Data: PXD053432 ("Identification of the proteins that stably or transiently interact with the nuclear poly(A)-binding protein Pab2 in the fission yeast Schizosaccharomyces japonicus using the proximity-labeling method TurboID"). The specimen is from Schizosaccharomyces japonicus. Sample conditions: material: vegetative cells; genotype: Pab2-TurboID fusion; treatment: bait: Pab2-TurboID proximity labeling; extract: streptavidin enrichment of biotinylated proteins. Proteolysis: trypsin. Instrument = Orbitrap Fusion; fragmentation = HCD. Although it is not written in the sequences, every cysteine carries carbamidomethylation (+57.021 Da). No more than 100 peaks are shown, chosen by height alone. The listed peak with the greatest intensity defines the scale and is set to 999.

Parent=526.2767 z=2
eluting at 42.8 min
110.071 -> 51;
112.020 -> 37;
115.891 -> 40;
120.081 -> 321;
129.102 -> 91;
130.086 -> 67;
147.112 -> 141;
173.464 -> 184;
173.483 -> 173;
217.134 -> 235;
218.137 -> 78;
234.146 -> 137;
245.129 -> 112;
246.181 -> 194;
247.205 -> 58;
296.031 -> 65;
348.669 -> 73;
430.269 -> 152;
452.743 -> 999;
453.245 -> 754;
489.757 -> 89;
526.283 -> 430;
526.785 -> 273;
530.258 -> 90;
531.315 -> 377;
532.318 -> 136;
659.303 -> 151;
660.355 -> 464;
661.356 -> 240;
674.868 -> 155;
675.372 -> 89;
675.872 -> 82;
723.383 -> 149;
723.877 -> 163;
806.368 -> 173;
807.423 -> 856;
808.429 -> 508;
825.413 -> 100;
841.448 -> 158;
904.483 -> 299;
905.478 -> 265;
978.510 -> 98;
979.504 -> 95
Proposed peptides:
1) FPFEGVEVK: confident
Mods: none
Molecular formula: C51H74N10O14
Calculated mass: 1050.5386 Da
Explained intensity: 67%
Cleavages seen: 6 of 8
Precursor neutral mass: 1050.539 Da
Matched peaks:
m/z 147.11: y1
m/z 246.18: y2
m/z 531.32: y5
m/z 660.36: y6
m/z 807.42: y7
m/z 904.48: y8
m/z 452.74: y8²⁺
m/z 245.13: b2
m/z 806.37: b7
m/z 129.10: y1-H2O
m/z 130.09: y1-NH3
m/z 217.13: a2
m/z 530.26: int(PFEGV)
m/z 659.30: int(PFEGVE)
m/z 120.08: imm F
m/z 218.14: a2 iso1
m/z 453.25: y8²⁺ iso1
m/z 532.32: y5 iso1
m/z 661.36: y6 iso1
m/z 808.43: y7 iso1